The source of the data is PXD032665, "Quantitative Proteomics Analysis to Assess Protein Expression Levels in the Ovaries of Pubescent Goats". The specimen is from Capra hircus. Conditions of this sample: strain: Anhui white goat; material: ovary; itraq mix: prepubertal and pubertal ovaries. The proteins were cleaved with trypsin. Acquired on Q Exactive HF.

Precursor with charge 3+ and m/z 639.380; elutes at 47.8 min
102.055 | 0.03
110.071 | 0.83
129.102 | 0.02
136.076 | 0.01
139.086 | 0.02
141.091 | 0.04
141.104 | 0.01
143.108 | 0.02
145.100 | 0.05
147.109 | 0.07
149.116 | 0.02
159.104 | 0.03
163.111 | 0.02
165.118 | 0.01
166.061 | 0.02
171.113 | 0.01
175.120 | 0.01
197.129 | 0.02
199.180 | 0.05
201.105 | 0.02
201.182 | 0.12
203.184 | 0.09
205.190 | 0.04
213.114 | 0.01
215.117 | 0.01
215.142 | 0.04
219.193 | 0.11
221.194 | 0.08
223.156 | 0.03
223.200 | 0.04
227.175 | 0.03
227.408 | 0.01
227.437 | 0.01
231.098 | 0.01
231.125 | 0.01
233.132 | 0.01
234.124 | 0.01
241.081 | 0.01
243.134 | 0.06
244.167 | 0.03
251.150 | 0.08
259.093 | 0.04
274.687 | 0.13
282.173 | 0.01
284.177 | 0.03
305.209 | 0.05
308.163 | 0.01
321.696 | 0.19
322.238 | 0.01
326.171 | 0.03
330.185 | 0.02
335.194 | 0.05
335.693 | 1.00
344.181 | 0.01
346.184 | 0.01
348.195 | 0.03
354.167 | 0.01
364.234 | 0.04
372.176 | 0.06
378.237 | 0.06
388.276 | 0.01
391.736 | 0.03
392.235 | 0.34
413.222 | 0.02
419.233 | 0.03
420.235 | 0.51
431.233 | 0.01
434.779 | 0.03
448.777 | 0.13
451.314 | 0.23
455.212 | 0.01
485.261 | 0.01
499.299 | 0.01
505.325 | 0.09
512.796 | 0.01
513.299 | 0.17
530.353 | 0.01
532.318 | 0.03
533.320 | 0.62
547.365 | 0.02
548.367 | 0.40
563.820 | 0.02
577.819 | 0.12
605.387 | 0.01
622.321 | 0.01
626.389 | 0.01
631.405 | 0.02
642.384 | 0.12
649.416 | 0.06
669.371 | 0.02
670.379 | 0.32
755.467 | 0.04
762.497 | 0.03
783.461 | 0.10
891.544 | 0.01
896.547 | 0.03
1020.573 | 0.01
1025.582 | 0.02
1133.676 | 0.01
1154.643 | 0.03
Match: (+304.21)-DLHLLEEITPK(+304.21)
Confidence in the match: very strong, 99%
Modifications: an iTRAQ 8-plex tag on the N-terminus and an iTRAQ 8-plex tag on K11 | Chemical formula: C73[13C]14H146N20[15N]2O25 | Intensity explained: 77% | Bond coverage: 10 of 10 | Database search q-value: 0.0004 | Observed mass: 1915.118 Da | Order not fixed by the main ion series: none
Annotated peaks: 102.055: Imm-E, 110.071: Imm-H, 199.180: int LL-CO, 223.156: int LH-CO, 227.175: int LL, 231.098: int EE-CO, 241.081: int EE-H2O, 243.134: int LE, 251.150: int LH, 259.093: int EE, 274.687: y2(2+), 305.209: whole tag, 326.171: int EIT-H2O, 335.693: b3(2+), 344.181: int EIT, 354.167: int LEE-H2O, 364.234: int LHL, 372.176: int LEE, 392.235: b4(2+), 420.235: b1, 448.777: b5(2+), 451.314: y1, 485.261: int LLEE, 505.325: a2, 513.299: b6(2+), 530.353: y2-H2O, 533.320: b2, 548.367: y2, 577.819: b7(2+), 631.405: y3-H2O, 642.384: a3, 649.416: y3, 670.379: b3, 755.467: a4, 762.497: y4, 783.461: b4, 891.544: y5, 896.547: b5, 1020.573: y6, 1025.582: b6, 1133.676: y7, 1154.643: b7